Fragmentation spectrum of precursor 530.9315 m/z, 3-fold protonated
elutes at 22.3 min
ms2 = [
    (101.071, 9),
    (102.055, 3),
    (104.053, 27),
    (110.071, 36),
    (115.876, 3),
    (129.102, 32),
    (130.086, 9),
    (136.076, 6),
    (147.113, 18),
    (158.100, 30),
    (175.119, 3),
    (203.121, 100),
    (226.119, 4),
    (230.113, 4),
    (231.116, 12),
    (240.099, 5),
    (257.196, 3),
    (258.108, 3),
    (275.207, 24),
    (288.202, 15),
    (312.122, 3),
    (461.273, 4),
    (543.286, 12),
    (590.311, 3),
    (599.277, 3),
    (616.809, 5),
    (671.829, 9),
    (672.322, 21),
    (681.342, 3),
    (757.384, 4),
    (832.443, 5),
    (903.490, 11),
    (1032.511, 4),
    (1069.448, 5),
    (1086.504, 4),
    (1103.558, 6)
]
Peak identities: 147.11 (y1 +K), 275.21 (y2 +K), 461.27 (y4 +AD), 590.31 (y5 +E), 832.44 (y7 +NK), 903.49 (y8 +A), 1103.56 (y10 +AE), 616.81 (y11(2+) +E), 231.12 (b2 +MV), 129.10 (y1-H2O), 130.09 (y1-NH3), 257.20 (y2-H2O), 543.29 (y10-H2O(2+)), 671.83 (y12-H2O(2+)), 672.32 (y12-NH3(2+)), 203.12 (a2), 230.11 (internal QE-CO), 240.10 (internal QE-H2O), 258.11 (internal QE), 101.07 (immonium Q), 102.06 (immonium E), 104.05 (immonium M)
Potential peptides: {"MVQEAEANKEADKK": "very strong"}
Mods: none | Formula: C65H111N19O25S | Calculated monoisotopic mass: 1589.7719 Da | Error: +0.5 ppm | Backbone bonds with an ion: 9 of 13 | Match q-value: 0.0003 | Measured neutral mass: 1589.773 Da

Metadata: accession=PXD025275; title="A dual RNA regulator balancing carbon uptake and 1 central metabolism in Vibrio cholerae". organism=Vibrio cholerae O1 biovar El Tor str. N16961. Experimental condition: material: cell lysate immunoprecipitate; genotype: wild type with SPA-tagged vcdP over-expression plasmid; treatment: anti-FLAG pull-down; medium: LB; time: mid-log phase. Proteolysis was carried out with trypsin. Recorded with HCD fragmentation (instrument: Q Exactive Plus).